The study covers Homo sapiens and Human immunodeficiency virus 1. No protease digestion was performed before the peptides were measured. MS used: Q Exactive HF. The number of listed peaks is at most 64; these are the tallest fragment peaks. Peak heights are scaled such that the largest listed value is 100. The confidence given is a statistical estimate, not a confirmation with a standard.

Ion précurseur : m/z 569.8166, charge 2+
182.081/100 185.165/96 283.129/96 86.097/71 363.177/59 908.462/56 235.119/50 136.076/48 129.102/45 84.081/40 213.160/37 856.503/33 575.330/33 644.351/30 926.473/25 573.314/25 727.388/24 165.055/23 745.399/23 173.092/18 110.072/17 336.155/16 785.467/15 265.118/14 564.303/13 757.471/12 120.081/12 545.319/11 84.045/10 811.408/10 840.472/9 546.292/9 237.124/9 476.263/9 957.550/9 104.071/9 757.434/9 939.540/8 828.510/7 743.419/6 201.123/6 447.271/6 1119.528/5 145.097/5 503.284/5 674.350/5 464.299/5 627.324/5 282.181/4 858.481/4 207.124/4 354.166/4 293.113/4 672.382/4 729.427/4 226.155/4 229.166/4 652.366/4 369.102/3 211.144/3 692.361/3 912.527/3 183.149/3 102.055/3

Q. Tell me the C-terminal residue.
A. Tyrosine, Y.

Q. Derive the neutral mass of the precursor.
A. 1137.619 Da, from (m/z − 1.00728) × 2.

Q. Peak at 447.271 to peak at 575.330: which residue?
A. Gap of 128.059 observed, consistent with residue mass 128.059 for glutamine (Q).

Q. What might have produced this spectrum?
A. VLPHQPLATY
Chance of being right: 0.99

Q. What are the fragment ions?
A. imm Q-NH3 (84.045), imm L/I (86.097), imm H (110.072), imm Y (136.076), int(AT-CO) (145.097), int(AT) (173.092), y1 (182.081), int(LP-CO) (183.149), a2 (185.165), int(PH-CO) (207.124), int(LP) (211.144), b2 (213.160), int(PH) (235.119), y2-H2O (265.118), int(PLA) (282.181), y2 (283.129), y3-H2O (336.155), y3 (354.166), int(PHQ) (363.177), b4 (447.271), int(LPHQ) (476.263), y5-H2O (546.292), y5 (564.303), int(PHQPL) (573.314), b5 (575.330), int(PHQPLA) (644.351), b6 (672.382), y6-H2O (674.350), y6 (692.361), a7 (757.471), b7 (785.467), y7-H2O (811.408), a8 (828.510), b8 (856.503), y8-H2O (908.462), y8 (926.473), b9-H2O (939.540), b9 (957.550)

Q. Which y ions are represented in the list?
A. y1, y2, y3, y5, y6 and y8.

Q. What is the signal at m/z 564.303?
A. The peak at m/z 564.303 is assigned to y5, which represents the last 5 residues (PLATY), charge 1+.

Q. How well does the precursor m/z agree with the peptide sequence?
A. The error is +0.4 ppm, given a calculated m/z of 569.8164.

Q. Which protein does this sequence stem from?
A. POU domain class 2-associating factor 1 (POU2AF1, Q16633, Homo sapiens), residues 51 to 60.